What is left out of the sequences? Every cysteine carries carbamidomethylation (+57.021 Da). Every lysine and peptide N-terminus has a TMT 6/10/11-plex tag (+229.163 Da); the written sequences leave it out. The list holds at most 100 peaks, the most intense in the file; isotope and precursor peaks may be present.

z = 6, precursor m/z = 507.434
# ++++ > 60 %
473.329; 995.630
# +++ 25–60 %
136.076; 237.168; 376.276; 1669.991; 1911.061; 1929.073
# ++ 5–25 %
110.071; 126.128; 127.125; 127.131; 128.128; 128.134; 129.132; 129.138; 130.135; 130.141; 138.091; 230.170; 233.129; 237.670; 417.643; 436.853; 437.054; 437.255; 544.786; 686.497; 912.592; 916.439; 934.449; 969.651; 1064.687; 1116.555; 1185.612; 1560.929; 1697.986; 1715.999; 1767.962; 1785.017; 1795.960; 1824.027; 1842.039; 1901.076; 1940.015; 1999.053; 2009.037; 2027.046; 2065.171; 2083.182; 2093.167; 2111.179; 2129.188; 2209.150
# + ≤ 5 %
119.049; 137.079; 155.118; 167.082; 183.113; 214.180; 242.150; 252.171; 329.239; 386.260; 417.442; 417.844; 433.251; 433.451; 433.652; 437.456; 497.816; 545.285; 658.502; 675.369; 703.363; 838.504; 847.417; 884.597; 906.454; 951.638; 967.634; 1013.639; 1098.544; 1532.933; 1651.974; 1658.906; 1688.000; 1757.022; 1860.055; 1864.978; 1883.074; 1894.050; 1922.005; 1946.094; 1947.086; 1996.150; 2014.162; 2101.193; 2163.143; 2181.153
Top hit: VKPETPPRQSHS[Phospho]GSIS[Phospho]PYPK
Est. probability: 0.40
Could also be: VKPETPPRQSHSGS[Phospho]IS[Phospho]PYPK (0.25); VKPETPPRQS[Phospho]HSGSIS[Phospho]PYPK (0.10)
Neutral mass: 3038.560 Da
Assignments (best match): 473.33 (y2); 995.63 (b5-H2O); 376.28 (y1); 237.17 (y2^2); 1929.07 (b14-H3PO4); 136.08 (Y immonium); 1842.04 (b13-H3PO4); 230.17 (intact tag); 1697.99 (b11-H2O); 129.13 (reporter ion); 686.50 (b2); 130.14 (reporter ion); 130.14 (reporter ion); 127.13 (reporter ion); 128.13 (reporter ion); 127.13 (reporter ion); 2009.04 (b14-H2O); 129.14 (reporter ion); 126.13 (reporter ion); 128.13 (reporter ion); 1785.02 (b12-H3PO4); 912.59 (b4); 237.67 (y2^2+i); 1560.93 (b10-H2O); 2027.05 (b14); 110.07 (H immonium); 1999.05 (a14); 1940.02 (b13); 2209.15 (b16-H3PO4); 1716.00 (b11); 1688.00 (a11); 1922.01 (b13-H2O); 1013.64 (b5); 703.36 (internal PPRQSH); 1864.98 (b12-H2O); 658.50 (a2); 329.24 (b1); 137.08 (Y immonium+i); 884.60 (a4)

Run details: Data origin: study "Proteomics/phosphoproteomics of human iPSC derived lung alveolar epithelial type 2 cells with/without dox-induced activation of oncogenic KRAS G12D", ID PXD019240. This one is from Homo sapiens. Sample conditions: strain: iPSC line with NKX2-1 GFP and SFTPC tdTomato reporters; material: iPSC-derived alveolar epithelial type 2 cells; genotype: doxycycline-inducible KRAS G12D in AAVS1; extract: phosphopeptide enrichment; tmt mix: doxycycline vs vehicle. Proteolysis was carried out with trypsin. These spectra were measured on Q Exactive HF-X. Where isotope peaks gave a fragment's charge, it was converted to its singly charged m/z.